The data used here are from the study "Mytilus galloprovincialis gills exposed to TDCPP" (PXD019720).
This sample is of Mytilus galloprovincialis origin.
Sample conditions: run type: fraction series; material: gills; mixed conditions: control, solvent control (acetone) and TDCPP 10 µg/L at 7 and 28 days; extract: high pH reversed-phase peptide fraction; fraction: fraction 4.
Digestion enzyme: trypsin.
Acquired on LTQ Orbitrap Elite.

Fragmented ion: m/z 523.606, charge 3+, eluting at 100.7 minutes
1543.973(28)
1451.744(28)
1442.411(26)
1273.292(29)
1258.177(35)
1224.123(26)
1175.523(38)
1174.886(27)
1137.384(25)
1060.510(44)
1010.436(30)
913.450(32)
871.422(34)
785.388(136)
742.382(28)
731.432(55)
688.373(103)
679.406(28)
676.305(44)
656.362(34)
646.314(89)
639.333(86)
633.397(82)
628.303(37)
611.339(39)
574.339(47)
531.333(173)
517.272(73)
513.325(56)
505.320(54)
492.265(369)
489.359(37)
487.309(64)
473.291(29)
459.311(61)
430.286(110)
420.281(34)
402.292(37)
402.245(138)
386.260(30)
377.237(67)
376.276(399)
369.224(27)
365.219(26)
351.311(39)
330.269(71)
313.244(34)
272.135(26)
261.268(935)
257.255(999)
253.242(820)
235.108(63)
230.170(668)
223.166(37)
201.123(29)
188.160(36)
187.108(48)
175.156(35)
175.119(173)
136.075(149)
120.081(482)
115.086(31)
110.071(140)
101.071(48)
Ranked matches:
1) (+229.16)-FDFQREDLNR, high, 99%
Molecular formula: C66[13C]4H106N19[15N]O21 | Explained intensity: 32% | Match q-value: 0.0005 | Protein: Rootletin (MGAL_10B030738, A0A8B6DTX0) | Position in protein: 1001-1010 | Species: Mytilus galloprovincialis
Fragment assignments:
101.071	imm Q
120.081	imm F
175.119	y1
230.170	tag ion
272.135	y2-NH3
377.237	b1
402.245	y3
492.265	b2
517.272	y4
611.339	a3
628.303	y5-H2O
639.333	b3
646.314	y5
785.388	y6-NH3
913.450	y7-NH3
1060.510	y8-NH3